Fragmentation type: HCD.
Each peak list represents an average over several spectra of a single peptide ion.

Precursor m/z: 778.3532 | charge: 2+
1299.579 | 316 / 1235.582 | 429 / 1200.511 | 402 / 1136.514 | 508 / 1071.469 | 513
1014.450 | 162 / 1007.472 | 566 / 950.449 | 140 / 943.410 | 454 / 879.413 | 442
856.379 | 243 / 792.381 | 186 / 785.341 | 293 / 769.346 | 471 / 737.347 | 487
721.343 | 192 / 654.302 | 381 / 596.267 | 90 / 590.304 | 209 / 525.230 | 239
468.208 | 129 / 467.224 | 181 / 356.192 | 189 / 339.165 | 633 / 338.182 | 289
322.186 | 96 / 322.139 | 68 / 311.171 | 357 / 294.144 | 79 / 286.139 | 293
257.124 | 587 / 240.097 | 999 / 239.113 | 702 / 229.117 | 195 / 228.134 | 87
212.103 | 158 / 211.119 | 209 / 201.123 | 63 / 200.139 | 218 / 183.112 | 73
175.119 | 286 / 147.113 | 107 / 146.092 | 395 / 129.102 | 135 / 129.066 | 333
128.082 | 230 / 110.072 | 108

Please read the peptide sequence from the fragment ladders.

The precursor's neutral mass is 1554.692 Da, given m/z 778.3532 and charge 2+.

y series, read from the C-terminus, starting from water plus a proton (19.018):
y1 175.119: +156.101 = R
y2 322.186: +147.067 = F
y ion 654.302: +332.116 = residues left unassigned
y ion 785.341: +131.039 = M
y ion 856.379: +71.038 = A
y ion 943.410: +87.031 = S
y ion 1014.450: +71.040 = A
y ion 1071.469: +57.019 = G
y ion 1200.511: +129.042 = E
y ion 1299.579: +99.068 = V
Remainder from the last y ion to MH+: 256.12 = a mass that would fit Q + Q

In the b series, reading runs from the N-terminus and begins at a proton (1.007):
b2 257.124: +256.117 = a mass that would fit Q + Q
b3 356.192: +99.068 = V

From these steps alone: <gap 256.117>VEGASAM<gap 332.116>FR.

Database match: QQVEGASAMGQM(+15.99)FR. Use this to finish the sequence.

256.117: QQ, 256.117 by calculation
332.116: GQM(+15.99), 332.115 by calculation
Peptide mass: 1554.692 Da (calculated).

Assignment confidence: 98%
Peaks accounted for: 129.066 GA internal; 175.119 y1; 200.139 QV-CO internal; 201.123 VE-CO internal; 228.134 QV internal; 229.117 VE internal; 239.113 b2-H2O; 240.097 b2-NH3; 257.124 b2; 286.139 VEG internal; 322.186 y2; 338.182 b3-H2O; 339.165 b3-NH3; 356.192 b3; 467.224 b4-H2O; 468.208 b4-NH3; 525.230 b5-NH3; 590.304 y5-CH4SO; 596.267 b6-NH3; 654.302 y5; 721.343 y6-CH4SO; 769.346 p-H2O^2; 785.341 y6; 792.381 y7-CH4SO; 856.379 y7; 879.413 y8-CH4SO; 943.410 y8; 950.449 y9-CH4SO; 1007.472 y10-CH4SO; 1014.450 y9; 1071.469 y10; 1136.514 y11-CH4SO; 1200.511 y11; 1235.582 y12-CH4SO; 1299.579 y12